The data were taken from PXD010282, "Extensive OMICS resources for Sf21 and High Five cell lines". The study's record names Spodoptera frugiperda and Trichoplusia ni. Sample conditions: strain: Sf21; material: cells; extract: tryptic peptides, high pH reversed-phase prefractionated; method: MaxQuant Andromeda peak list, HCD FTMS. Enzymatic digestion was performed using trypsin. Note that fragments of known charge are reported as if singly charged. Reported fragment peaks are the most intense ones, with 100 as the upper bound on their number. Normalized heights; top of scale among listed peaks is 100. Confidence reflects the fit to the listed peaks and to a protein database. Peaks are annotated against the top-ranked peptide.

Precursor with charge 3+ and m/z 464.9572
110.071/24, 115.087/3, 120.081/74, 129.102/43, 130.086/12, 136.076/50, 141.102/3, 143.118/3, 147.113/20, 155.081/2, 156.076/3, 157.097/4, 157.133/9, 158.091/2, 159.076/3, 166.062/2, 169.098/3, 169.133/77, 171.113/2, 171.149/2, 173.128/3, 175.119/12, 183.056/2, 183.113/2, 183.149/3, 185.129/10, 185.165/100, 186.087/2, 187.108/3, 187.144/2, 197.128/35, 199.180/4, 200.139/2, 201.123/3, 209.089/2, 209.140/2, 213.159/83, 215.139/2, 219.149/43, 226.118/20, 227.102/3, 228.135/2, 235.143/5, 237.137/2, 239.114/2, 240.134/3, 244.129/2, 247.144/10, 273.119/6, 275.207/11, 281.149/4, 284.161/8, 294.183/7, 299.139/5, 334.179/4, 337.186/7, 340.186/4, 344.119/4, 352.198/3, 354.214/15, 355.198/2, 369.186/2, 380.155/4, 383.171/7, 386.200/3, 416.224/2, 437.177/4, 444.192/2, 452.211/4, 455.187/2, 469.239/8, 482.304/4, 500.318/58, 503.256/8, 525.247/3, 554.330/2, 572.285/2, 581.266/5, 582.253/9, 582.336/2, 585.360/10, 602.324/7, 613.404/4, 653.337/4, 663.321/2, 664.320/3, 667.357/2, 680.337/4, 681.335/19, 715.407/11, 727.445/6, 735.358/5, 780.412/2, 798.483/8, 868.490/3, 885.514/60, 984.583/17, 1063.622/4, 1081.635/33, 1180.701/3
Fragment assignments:
- 147.113: y1
- 275.207: y2
- 500.318: y4
- 613.404: y5
- 727.445: y6
- 798.483: y7
- 885.514: y8
- 984.583: y9
- 1081.635: y10
- 1180.701: y11
- 213.159: b2
- 129.102: y1-H2O
- 130.086: y1-NH3
- 868.490: y8-NH3
- 1063.622: y10-H2O
- 185.165: a2
- 273.119: SAN internal
- 284.161: PVS internal
- 354.214: PQK internal
- 355.198: PVSA internal
- 386.200: SANI internal
- 469.239: PVSAN internal
Candidate sequences:
- VLVPVSANIPQKK (confidence 0.99)
Calculated monoisotopic mass: 1391.8500 Da
Mass error: -0.2 ppm
Backbone bonds with an ion: 10 of 12
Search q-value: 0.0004